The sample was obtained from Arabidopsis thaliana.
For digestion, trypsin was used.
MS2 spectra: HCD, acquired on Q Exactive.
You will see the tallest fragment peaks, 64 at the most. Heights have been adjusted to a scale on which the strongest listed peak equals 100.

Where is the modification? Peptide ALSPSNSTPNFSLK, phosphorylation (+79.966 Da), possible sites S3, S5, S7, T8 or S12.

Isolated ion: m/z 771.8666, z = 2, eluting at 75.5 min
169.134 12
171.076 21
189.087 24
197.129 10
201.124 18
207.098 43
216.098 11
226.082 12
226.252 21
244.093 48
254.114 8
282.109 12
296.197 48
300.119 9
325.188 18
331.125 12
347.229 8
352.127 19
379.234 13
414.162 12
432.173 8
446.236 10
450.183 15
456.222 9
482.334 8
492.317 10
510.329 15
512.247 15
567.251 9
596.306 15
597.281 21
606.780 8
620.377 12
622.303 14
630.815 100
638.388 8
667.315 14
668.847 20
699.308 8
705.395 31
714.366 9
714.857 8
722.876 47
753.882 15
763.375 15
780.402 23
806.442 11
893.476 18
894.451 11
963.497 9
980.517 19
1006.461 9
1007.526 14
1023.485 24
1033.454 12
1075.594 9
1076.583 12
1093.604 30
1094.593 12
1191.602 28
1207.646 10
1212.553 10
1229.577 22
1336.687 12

Modification site S3, peptide ALS(ph)PSNSTPNFSLK. The ions b3 at 352.127, y11(2+) at 596.306 and y11 at 1191.602 fit S3 and not S5. The signal assigned to b3 at 352.127, y8 at 893.476 and y11 at 1191.602 is compatible with S3 and not with S7. b3 at 352.127, y8 at 893.476 and y11 at 1191.602: consistent with S3, not with T8.

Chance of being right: 99%
Annotated peaks: 347.229 is y3 | 705.395 is y6 | 806.442 is y7 | 893.476 is y8 | 1007.526 is y9 | 1191.602 is y11 | 596.306 is y11(2+) | 352.127 is b3 | 630.815 is y12-H3PO4(2+) | 722.876 is p-H3PO4(2+)
Further peaks fit a co-eluting peptide: LSLPVQNNNINEST (2+), giving 201.124 is b2 | 207.098 is y2 | 450.183 is y4 | 510.329 is b5 | 638.388 is b6 | 980.517 is b9 | 1033.454 is y9 | 1093.604 is b10 | 1207.646 is b11 | 1229.577 is y11 | 1336.687 is b12